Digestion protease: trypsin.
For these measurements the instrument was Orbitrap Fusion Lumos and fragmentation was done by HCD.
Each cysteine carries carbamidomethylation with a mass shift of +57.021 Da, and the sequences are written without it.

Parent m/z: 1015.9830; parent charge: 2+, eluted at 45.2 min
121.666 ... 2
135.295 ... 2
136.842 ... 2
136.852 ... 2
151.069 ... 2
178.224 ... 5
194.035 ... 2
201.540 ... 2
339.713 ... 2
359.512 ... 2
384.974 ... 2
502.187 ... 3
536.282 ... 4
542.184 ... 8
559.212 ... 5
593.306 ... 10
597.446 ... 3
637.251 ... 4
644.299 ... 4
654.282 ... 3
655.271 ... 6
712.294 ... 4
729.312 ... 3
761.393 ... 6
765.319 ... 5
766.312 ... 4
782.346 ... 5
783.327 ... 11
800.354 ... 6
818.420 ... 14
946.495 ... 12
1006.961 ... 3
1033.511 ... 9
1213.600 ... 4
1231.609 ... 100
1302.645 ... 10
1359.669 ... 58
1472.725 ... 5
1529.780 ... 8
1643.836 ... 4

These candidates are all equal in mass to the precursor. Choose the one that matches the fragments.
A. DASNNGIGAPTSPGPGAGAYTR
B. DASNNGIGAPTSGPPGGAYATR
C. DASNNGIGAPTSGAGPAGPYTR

C fits best. Matched ions (b and y): 11 for A, 11 for B and 15 for C.

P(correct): 99%
Matched peaks: 502.187 b5; 536.282 y4; 542.184 b6-NH3; 559.212 b6; 593.306 y5; 654.282 b7-H2O; 655.271 b7-NH3; 712.294 b8-NH3; 729.312 b8; 761.393 y7; 782.346 b9-H2O; 783.327 b9-NH3; 800.354 b9; 818.420 y8; 1006.961 precursor-H2O^2; 1033.511 y11; 1213.600 y13-H2O; 1231.609 y13; 1302.645 y14; 1359.669 y15; 1472.725 y16; 1529.780 y17; 1643.836 y18